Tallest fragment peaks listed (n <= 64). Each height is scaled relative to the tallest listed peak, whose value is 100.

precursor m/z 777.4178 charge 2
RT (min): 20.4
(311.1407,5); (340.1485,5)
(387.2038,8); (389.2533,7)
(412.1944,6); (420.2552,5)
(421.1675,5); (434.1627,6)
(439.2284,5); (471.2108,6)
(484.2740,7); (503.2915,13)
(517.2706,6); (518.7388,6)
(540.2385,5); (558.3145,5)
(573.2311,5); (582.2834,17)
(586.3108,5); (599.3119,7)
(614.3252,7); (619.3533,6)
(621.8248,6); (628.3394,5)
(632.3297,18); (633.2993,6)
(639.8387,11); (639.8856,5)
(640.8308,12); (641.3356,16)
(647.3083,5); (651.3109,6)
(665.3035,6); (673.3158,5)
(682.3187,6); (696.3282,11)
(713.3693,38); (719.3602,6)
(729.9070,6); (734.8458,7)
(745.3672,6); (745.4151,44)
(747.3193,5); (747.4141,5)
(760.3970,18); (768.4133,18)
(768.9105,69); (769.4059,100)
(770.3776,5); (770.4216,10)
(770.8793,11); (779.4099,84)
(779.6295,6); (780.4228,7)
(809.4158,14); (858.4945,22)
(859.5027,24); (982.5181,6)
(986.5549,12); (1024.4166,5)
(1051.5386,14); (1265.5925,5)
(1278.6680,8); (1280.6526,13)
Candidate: KFYEQILENNKK (85%); else KFYEQLLENNKK (15%)
These differ only by I and L, which have the same mass.
PTMs: none
Elemental formula: C71H112N18O21
Theoretical neutral mass: 1552.8249 Da
Share of listed intensity explained: 52%
Precursor neutral mass: 1552.821 Da
Order taken from the database: N10-K12
Interpreted peaks for the leading candidate: 389.25 is y3, 503.29 is y4, 632.33 is y5, 745.42 is y6, 858.49 is y7, 986.55 is y8, 558.31 is y9^2+, 1278.67 is y10, 639.84 is y10^2+, 713.37 is y11^2+, 439.23 is b3, 696.33 is b5, 809.42 is b6, 1051.54 is b8, 614.33 is y5-H2O, 517.27 is b8-H2O^2+, 768.41 is precursor-H2O^2+, 768.91 is precursor-NH3^2+, 421.17 is internal-YEQ, 484.27 is internal-EQIL, 769.41 is precursor-NH3^2+ M+1

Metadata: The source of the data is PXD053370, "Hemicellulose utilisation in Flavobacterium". In terms of species, the sample is from Flavobacterium sp. F52. Sample details: strain: DSM2064 (UW101); material: whole cells; medium: minimal A medium with xyloglucan. Proteins were subjected to digestion with trypsin. Spectra were acquired on Orbitrap Fusion.